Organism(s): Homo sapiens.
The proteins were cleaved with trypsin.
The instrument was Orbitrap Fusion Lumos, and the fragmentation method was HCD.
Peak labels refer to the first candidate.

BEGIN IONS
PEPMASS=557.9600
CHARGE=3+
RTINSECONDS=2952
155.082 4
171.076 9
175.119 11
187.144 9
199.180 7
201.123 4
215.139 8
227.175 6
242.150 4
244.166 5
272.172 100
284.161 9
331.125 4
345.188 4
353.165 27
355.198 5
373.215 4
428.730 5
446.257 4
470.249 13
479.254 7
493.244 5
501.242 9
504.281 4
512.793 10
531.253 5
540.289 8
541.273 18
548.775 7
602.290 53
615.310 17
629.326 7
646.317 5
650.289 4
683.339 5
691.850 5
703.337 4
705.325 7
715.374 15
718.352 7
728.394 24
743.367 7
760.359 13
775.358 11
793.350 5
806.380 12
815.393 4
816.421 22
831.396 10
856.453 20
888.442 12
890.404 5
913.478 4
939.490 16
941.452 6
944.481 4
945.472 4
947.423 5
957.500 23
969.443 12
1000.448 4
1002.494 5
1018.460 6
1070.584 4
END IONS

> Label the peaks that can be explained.
175.119 [y1], 272.172 [y2], 501.242 [y4], 602.290 [y5], 715.374 [y6], 816.421 [y7], 944.481 [y8], 615.310 [b5], 728.394 [b6], 856.453 [b7], 428.730 [b7++], 957.500 [b8], 479.254 [b8++], 1070.584 [b9], 939.490 [b8-H2O], 470.249 [b8-H2O++], 691.850 [b12-H2O++], 201.123 [a2], 187.144 [internal TI-CO], 215.139 [internal TI], 242.150 [internal LQ], 331.125 [internal TND]

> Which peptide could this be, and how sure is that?
IDRTELQTITNDPR, almost certain

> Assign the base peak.
The ion y2 accounts for m/z 272.172: the last 2 residues (PR), charge 1+.

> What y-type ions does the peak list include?
y1, y2, y4, y5, y6, y7 and y8.

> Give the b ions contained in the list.
b5, b6, b7, b8 and b9.

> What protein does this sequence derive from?
Collagen alpha-3(VI) chain (COL6A3, P12111), residues 1578 to 1591.